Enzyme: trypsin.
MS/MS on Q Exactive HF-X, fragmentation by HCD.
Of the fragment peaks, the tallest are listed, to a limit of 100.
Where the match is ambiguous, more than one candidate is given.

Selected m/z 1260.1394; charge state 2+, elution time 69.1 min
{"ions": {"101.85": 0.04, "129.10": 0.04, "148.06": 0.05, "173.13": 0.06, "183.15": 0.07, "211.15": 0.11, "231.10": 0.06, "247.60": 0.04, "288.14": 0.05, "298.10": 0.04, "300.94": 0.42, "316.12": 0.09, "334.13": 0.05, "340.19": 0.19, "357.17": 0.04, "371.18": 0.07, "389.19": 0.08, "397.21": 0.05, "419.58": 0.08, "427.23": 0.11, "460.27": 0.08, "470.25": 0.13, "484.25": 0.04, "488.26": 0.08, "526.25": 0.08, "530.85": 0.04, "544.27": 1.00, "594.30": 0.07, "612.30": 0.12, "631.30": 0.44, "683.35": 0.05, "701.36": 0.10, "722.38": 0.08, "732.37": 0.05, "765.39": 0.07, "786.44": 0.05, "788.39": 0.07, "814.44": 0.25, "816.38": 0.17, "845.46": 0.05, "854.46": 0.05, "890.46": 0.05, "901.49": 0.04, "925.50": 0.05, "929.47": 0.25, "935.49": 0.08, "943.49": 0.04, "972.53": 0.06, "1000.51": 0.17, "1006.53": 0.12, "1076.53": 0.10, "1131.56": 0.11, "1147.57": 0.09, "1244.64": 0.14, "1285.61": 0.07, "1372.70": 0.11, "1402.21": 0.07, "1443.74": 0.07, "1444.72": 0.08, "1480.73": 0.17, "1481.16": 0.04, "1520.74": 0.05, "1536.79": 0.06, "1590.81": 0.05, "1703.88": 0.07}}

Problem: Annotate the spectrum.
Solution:
- 148.06: y_1 +E
- 334.13: y_3 +EG
- 544.27: y_5 +PL
- 631.30: y_6 +S
- 816.38: y_8 +GQ
- 929.47: y_9 +L
- 1076.53: y_10 +F
- 1147.57: y_11 +A
- 231.10: b_2 +TE
- 701.36: b_6
- 814.44: b_7 +I
- 1000.51: b_8 +W
- 1131.56: b_9 +M
- 1244.64: b_10 +L
- 1372.70: b_11 +Q
- 1443.74: b_12 +A
- 722.38: b_12²⁺
- 1590.81: b_13 +F
- 1703.88: b_14 +L
- 316.12: y_3-H2O
- 526.25: y_5-H2O
- 683.35: b_6-H2O
- 786.44: a_7
- 972.53: a_8
- 183.15: int. PL-CO
- 211.15: int. PL
- 340.19: int. PLE
- 397.21: int. PLEG
- 427.23: int. SPLE

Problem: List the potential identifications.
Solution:
#1 TEIDKNIWMLQAFLGQSPLEGE (confidence 0.90)

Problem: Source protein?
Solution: Dps family protein (RAK27_03000, A0AAW9K5L5, Carnobacterium maltaromaticum), residues 136 to 157.

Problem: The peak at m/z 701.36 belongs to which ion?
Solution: The ion at m/z 701.36 is b_6, corresponding to the first 6 residues (TEIDKN), charge 1+.

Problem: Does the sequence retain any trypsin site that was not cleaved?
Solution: 1; cleavage was missed after K5.

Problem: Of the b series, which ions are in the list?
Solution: b2, b6, b7, b8, b9, b10, b11, b12, b13 and b14.